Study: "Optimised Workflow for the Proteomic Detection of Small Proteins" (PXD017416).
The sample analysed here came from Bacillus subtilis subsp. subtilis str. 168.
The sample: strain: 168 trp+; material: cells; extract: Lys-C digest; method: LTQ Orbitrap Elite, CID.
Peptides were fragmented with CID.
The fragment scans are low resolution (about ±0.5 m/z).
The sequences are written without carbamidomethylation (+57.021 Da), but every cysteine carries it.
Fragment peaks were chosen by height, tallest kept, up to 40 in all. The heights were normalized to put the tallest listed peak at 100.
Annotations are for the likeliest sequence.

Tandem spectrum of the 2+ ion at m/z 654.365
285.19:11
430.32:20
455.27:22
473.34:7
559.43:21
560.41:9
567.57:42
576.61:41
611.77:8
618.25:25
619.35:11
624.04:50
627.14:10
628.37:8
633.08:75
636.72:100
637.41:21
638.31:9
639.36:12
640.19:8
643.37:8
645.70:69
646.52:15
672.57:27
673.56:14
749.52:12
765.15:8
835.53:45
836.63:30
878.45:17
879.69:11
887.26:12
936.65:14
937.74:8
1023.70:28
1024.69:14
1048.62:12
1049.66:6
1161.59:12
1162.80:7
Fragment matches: y(4) 430.32, y(5) 559.43, y(6) 672.57, y(7) 835.53, y(8) 936.65, y(9) 1023.70, y(10)^2 576.61, b(2) 285.19, b(4) 473.34, b(6) 749.52, b(7) 878.45, b(9) 1048.62, b(10) 1161.59, y(10)-18^2 567.57, b(4)-18 455.27, b(5)-18 618.25, precursor-18^2 645.70, y(5) iso1 560.41, y(6) iso1 673.56, y(7) iso1 836.63, y(8) iso1 937.74, y(9) iso1 1024.69, b(9) iso1 1049.66
Candidates:
  [Carbamyl]-LQSTYIEGLLK	fairly confident, 90%
PTMs: carbamylation on the N-terminus
Elemental formula: C59H98N14O19
Intensity explained: 58%
Measured neutral mass: 1306.715 Da